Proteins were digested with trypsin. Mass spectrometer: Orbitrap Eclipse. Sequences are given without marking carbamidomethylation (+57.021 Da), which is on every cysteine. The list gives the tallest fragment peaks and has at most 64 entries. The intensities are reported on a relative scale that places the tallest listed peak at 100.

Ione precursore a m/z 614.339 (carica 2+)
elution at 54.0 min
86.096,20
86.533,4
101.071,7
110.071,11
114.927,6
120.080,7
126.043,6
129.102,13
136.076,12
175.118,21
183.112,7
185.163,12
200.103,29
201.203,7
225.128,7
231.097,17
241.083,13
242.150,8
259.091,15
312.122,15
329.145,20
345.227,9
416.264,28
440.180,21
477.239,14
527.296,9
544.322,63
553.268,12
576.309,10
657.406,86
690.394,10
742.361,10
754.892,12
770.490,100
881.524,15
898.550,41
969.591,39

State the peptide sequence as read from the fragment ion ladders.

The precursor has m/z 614.339 and charge 2+, which gives a neutral mass of 1226.663 Da.

Beginning at water plus a proton (19.018), read the y ions from the C-terminus:
y1 175.118: +156.100 = R
y3 345.227: +170.109 = a gap consistent with A + V, or G + L/I
y4 416.264: +71.037 = A
y5 544.322: +128.058 = Q
y6 657.406: +113.084 = L/I
y7 770.490: +113.084 = L/I
y8 898.550: +128.060 = Q
y9 969.591: +71.041 = A
Last y -> MH+ (whole peptide): 258.08 = a gap consistent with E + E

Putting the steps together: <gap 258.08>AQLLQA<gap 170.109>R. This is not a full sequence. Any L could be I.

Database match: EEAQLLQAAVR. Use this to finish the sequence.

258.08 = EE (calculated 258.085)
170.109 = AV (calculated 170.106)
Total: 1226.662 Da calculated, 1226.663 Da from the precursor.

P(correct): 99%
Peak labels:
m/z 175.118: y1
m/z 345.227: y3
m/z 416.264: y4
m/z 544.322: y5
m/z 657.406: y6
m/z 770.490: y7
m/z 898.550: y8
m/z 969.591: y9
m/z 259.091: b2
m/z 527.296: y5-NH3
m/z 881.524: y8-NH3
m/z 241.083: b2-H2O
m/z 312.122: b3-H2O
m/z 440.180: b4-H2O
m/z 553.268: b5-H2O
m/z 231.097: a2
m/z 200.103: internal AQ
m/z 242.150: internal QL
m/z 329.145: internal EAQ
m/z 86.096: L/I immonium
m/z 101.071: Q immonium